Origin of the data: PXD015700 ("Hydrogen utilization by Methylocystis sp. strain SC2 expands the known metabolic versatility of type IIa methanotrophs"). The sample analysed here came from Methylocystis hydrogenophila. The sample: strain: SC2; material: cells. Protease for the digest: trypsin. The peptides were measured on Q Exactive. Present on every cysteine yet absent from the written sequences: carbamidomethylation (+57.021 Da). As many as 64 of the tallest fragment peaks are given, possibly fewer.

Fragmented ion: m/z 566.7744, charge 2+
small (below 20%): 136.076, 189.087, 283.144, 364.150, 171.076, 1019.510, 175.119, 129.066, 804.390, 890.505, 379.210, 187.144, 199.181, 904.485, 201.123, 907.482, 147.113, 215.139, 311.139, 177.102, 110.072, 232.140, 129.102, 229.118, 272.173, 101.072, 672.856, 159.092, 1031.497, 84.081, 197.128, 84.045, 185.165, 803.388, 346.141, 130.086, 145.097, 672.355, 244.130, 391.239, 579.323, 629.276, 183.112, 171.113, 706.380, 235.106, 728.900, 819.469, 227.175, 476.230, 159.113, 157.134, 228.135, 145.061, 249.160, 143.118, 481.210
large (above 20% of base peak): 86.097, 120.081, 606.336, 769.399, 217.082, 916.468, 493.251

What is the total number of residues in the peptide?
It contains 9 residues.

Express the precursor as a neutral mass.
(m/z − 1.00728) × 2 = 1131.534 Da.

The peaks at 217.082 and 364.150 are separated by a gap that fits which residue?
The two peaks differ by 147.068; this matches phenylalanine (F), residue mass 147.068.

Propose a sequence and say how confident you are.
TDFYLNFGR
Assignment confidence: 99%

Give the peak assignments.
imm L/I = 86.10 | imm F = 120.08 | y5 = 606.34 | y6 = 769.40 | b2 = 217.08 | y7 = 916.47 | y4 = 493.25 | imm Y = 136.08 | a2 = 189.09 | int. FY-CO = 283.14 | b3 = 364.15 | y1 = 175.12 | y3 = 379.21 | int. FY = 311.14 | y2 = 232.14 | y8 = 1031.50 | b3-H2O = 346.14 | y4-NH3 = 476.23 | int. LN = 228.14
Probable co-eluting peptide: IDGDDLLIMK [z=2] - y1 = 147.11 | b2 = 229.12 | y3 = 391.24 | b6 = 629.28 | y8 = 904.49 | y9 = 1019.51